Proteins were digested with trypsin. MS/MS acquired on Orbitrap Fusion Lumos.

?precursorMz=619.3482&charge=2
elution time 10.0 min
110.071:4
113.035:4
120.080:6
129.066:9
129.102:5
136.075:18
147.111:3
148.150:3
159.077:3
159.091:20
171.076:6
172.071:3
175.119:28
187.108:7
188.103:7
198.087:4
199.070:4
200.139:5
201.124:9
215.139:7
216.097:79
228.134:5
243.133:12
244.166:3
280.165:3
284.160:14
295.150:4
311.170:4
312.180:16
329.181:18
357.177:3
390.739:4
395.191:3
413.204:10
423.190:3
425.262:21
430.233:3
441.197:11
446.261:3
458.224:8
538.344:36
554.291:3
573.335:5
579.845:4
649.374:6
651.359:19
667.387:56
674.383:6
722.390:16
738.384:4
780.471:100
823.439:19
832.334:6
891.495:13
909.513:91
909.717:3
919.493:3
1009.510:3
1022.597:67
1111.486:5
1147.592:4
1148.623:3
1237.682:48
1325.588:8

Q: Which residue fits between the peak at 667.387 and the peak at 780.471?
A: Here the gap is 113.084, a match for leucine or isoleucine (L/I) with its residue mass of 113.084.

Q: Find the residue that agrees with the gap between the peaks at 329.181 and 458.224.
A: The peaks are 129.043 apart, matching glutamate (E) with residue mass 129.043.

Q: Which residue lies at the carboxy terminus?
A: Arginine, written R.

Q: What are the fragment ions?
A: 175.12 y1 +R, 312.18 y2 +H, 425.26 y3 +I, 538.34 y4 +L, 667.39 y5 +E, 780.47 y6 +L, 390.74 y6++, 909.51 y7 +E, 1022.60 y8 +L, 216.10 b2 +TN, 329.18 b3 +L, 458.22 b4 +E, 295.15 y2-NH3, 649.37 y5-H2O, 891.50 y7-H2O, 198.09 b2-H2O, 199.07 b2-NH3, 311.17 b3-H2O, 441.20 b4-NH3, 188.10 a2, 1237.68 parent, 200.14 NL-CO internal, 215.14 LE-CO internal, 228.13 NL internal, 243.13 LE internal, 357.18 NLE internal, 110.07 immonium H

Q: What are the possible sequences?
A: TNLELELIHR
Probability correct: 99%